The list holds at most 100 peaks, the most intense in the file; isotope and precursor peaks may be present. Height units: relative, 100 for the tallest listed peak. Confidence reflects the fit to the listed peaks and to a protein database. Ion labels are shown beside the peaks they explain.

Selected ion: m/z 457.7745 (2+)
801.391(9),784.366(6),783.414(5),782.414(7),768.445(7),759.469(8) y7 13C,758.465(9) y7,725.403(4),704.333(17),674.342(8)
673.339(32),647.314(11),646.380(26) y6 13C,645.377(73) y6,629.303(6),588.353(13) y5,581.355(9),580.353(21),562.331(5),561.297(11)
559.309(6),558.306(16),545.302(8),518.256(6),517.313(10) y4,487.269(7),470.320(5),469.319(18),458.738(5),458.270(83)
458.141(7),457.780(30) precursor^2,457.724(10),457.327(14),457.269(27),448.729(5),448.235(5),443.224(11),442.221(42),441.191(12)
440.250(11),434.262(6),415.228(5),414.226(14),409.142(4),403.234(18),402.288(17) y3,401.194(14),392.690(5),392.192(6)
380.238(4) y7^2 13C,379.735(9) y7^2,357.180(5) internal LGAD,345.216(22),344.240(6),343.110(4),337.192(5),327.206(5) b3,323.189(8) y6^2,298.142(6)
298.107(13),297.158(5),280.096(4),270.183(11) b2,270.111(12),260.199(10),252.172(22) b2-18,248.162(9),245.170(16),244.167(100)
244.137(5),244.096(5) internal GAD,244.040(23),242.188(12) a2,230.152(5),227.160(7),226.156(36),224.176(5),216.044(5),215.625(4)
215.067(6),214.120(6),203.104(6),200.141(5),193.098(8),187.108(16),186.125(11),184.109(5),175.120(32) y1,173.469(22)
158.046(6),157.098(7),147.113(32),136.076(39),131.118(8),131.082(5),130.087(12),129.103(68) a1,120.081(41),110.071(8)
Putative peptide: K[+27.9949]LGADKVR
Estimated confidence: low
Alternative assignments: [+27.9949]-KLGADKVR (very low)
Protein: Bifunctional ligase/repressor BirA (birA, P06709) | Measured neutral mass: 913.534 Da

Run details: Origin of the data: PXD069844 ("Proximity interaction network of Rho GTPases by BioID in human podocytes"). Species: Homo sapiens. Experimental condition: material: immortalized podocytes, streptavidin pulldown; treatment: BioID bait Cdc42; genotype: wild type. Digestion of the proteins employed trypsin. Acquisition instrument: Orbitrap Fusion.